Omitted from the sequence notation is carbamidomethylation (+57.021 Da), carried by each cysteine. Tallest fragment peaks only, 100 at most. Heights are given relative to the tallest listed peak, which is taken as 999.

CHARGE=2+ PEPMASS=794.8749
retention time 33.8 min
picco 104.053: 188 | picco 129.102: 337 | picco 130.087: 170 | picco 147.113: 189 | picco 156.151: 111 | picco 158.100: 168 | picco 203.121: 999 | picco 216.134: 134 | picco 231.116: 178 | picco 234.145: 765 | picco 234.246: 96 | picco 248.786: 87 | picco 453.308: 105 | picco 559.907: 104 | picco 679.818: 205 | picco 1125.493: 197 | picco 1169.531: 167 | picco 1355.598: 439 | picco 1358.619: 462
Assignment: MVSGAYRQEFGESK
Match probability: 90%
Modified residues: none | Precursor error: +0.1 ppm | Intensity explained: 83% | Backbone bonds with an ion: 4 of 13 | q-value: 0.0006 | From protein: Methylmalonyl-CoA mutase, mitochondrial (MMUT, P22033) | Protein's organism: Homo sapiens | Measured neutral mass: 1587.735 Da | Order taken from the database: M1-V2, S3-F10, G11-E12
Assigned peaks: 147.11: y1, 234.15: y2, 1358.62: y12, 679.82: y12 2+, 231.12: b2, 1169.53: b10, 1355.60: b12, 129.10: y1-H2O, 130.09: y1-NH3, 216.13: y2-H2O, 203.12: a2, 104.05: imm. M

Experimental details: Species: Homo sapiens. Experimental condition: run type: fraction series; material: kidney cortex biopsy, pooled; fraction: gel slice 09. Digestion: trypsin. Source instrument: Q Exactive HF.